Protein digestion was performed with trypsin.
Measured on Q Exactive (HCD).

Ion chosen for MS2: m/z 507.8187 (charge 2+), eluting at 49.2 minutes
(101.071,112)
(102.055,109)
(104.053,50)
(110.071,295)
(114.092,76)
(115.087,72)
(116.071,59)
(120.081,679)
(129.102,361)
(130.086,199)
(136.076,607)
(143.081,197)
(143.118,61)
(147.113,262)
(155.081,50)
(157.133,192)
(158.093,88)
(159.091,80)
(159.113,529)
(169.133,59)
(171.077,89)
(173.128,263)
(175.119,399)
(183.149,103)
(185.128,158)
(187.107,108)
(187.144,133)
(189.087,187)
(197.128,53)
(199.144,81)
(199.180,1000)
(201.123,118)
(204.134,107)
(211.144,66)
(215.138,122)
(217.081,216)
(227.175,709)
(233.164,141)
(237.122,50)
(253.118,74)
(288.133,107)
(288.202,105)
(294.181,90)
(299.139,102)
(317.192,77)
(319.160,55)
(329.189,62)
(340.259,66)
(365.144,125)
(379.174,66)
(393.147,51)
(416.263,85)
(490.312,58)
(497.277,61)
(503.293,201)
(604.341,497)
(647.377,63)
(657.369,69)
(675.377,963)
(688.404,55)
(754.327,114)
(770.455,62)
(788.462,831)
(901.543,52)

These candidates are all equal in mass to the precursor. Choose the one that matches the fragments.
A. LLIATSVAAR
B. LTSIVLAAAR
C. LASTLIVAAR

Option A, LLIATSVAAR. Tally of matched b and y ions: 10 for A, 4 for B and 5 for C.

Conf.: very strong, 99%
Fragment ions: 175.119: y_1; 317.192: y_3; 416.263: y_4; 503.293: y_5; 604.341: y_6; 675.377: y_7; 788.462: y_8; 901.543: y_9; 227.175: b_2; 340.259: b_3; 158.093: y_1-NH3; 657.369: y_7-H2O; 329.189: y_7-H2O++; 770.455: y_8-H2O; 199.180: a_2; 115.087: int AA-CO; 143.081: int AA; 157.133: int IA-CO; 159.113: int SV-CO; 171.077: int TS-H2O; 185.128: int IA; 187.107: int SV; 189.087: int TS